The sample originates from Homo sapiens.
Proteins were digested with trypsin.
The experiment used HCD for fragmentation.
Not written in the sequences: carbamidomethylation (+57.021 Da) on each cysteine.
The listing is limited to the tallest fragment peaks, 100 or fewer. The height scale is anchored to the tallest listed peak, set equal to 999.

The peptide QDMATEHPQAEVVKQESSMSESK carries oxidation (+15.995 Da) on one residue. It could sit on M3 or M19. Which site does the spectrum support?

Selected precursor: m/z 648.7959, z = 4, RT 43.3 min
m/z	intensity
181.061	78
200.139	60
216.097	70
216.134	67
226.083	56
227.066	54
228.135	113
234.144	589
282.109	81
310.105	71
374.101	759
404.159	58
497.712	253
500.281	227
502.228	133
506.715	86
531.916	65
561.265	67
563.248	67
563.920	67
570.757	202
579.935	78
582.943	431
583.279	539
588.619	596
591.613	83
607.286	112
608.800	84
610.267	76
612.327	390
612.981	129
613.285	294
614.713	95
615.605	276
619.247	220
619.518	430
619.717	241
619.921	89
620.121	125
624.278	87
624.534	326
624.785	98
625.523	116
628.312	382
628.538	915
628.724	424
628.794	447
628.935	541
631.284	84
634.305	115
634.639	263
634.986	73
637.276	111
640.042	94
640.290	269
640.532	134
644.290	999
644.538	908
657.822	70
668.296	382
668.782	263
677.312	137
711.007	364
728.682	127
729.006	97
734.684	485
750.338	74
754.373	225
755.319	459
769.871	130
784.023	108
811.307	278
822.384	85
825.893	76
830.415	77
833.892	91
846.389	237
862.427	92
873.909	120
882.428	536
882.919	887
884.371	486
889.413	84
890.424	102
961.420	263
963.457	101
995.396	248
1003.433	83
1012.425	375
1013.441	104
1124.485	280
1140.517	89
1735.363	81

When tested against y(16)(3+) at 588.619, y(16)(2+) at 882.428 and y(8) at 884.371, the placement at M3 holds and the placement at M19 does not. So it is M3: QDM(+15.99)ATEHPQAEVVKQESSMSESK.

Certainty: 99%
Interpreted peaks: 216.097 (a(2)), 216.134 (y(2)-H2O), 226.083 (b(2)-H2O), 227.066 (b(2)-NH3), 234.144 (y(2)), 374.101 (b(3)-NH3), 497.712 (y(9)-H2O(2+)), 506.715 (y(9)(2+)), 563.248 (y(5)-H2O), 570.757 (y(10)(2+)), 588.619 (y(16)(3+)), 613.285 (b(16)(3+)), 619.247 (b(11)-NH3(2+)), 634.305 (y(17)(3+)), 644.290 (precursor-H2O(4+)), 644.538 (precursor-NH3(4+)), 668.296 (y(6)), 668.782 (b(12)-NH3(2+)), 677.312 (y(18)(3+)), 711.007 (y(19)(3+)), 734.684 (y(20)(3+)), 755.319 (y(7)), 769.871 (y(14)(2+)), 811.307 (b(7)-H2O), 833.892 (y(15)(2+)), 846.389 (b(15)-NH3(2+)), 873.909 (y(16)-NH3(2+)), 882.428 (y(16)(2+)), 884.371 (y(8)), 995.396 (y(9)-NH3), 1012.425 (y(9)), 1140.517 (y(10))